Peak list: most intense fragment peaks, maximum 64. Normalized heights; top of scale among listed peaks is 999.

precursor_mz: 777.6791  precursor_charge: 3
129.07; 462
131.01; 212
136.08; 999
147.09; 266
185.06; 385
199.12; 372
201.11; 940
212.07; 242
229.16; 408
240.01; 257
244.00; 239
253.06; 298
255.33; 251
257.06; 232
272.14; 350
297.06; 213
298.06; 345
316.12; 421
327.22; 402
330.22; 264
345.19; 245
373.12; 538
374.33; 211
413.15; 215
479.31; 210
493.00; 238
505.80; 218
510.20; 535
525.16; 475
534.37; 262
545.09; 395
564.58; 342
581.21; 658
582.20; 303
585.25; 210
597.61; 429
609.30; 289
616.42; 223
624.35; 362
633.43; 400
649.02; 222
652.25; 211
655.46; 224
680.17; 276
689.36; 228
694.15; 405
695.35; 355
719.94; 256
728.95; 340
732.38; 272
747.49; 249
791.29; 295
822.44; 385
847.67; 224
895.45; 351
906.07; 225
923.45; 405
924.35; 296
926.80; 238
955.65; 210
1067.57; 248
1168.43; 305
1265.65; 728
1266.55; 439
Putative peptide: VESAGPGGDS[Phospho]EPTGSTGALAHTPR (0.98)
Modified residues: phosphorylation on S10 | Chemical formula: C92H148N29O40P | Monoisotopic mass: 2330.0176 Da | Precursor error: -0.9 ppm | Share of listed intensity explained: 41% | Backbone bonds with an ion: 13 of 23 | From protein: Histone-lysine N-methyltransferase 2B (Kmt2b, O08550) | Protein's organism: Mus musculus | Observed mass: 2330.015 Da | Order not shown by the fragments: V1-E2, G5-E11, G17-L19, P23-R24
Identified fragments: a2 201.11, b2 229.16, y2 272.14, b3-H2O 298.06, b3 316.12, y3 373.12, y10(2+) 505.80, y4 510.20, y11(2+) 534.37, y5 581.21, y12(2+) 585.25, y13(2+) 633.43, y20(3+) 649.02, b14-H2O(2+) 652.25, y15-H3PO4(2+) 732.38, y8 822.44, y9 923.45, y9 M+1 924.35, y11 or y23-H3PO4(2+) 1067.57, y12 1168.43, y13 1265.65, y13 M+1 1266.55

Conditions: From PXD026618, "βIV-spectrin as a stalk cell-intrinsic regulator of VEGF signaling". The sample was prepared from Mus musculus. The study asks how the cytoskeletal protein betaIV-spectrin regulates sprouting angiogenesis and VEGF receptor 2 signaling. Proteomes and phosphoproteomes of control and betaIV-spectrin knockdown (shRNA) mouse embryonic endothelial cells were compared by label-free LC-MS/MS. Sample details: material: endothelial cells; extract: phosphopeptide enrichment, TiO2. Acquired on Orbitrap Fusion Lumos. Low-resolution MS/MS; allow 0.5 m/z on fragment masses.